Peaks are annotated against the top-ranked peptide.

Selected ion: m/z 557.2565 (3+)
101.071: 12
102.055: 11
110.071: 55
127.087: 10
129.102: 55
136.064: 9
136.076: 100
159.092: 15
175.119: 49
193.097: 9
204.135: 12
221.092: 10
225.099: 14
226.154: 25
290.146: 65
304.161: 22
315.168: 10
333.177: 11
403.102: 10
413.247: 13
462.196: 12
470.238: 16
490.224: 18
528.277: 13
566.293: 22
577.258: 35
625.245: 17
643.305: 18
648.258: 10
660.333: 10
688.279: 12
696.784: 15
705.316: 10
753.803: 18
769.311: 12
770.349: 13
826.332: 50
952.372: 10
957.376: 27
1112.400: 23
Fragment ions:
y2+ +GK: 204.135
y3+ +E: 333.177
y4+ +H: 470.238
y6+ +NW: 770.349
b5+: 413.247
b6+ +D: 528.277
b7+ +D: 643.305
y1-H2O+: 129.102
y3-H2O+: 315.168
b14-NH3++: 753.803
imm(Q): 101.071
imm(E): 102.055
imm(H): 110.071
imm(W): 159.092
Peptide call: KGAGVDDQENWHEGK (prob. 99%)
PTMs: none
Chemical formula: C70H104N22O26
Share of listed intensity explained: 31%
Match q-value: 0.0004
Likely also present: YGLSHC[Carbamidomethyl]C[Carbamidomethyl]SQSGEER (3+), giving y1+ 175.119, b2+ 221.092, y2+ 304.161, y4+ 490.224, y5+ 577.258, y6+ 705.316, y8+ 952.372

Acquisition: Species of origin: Sus scrofa domesticus. Enzyme: trypsin. Spectra from Q Exactive HF, fragmentation method HCD.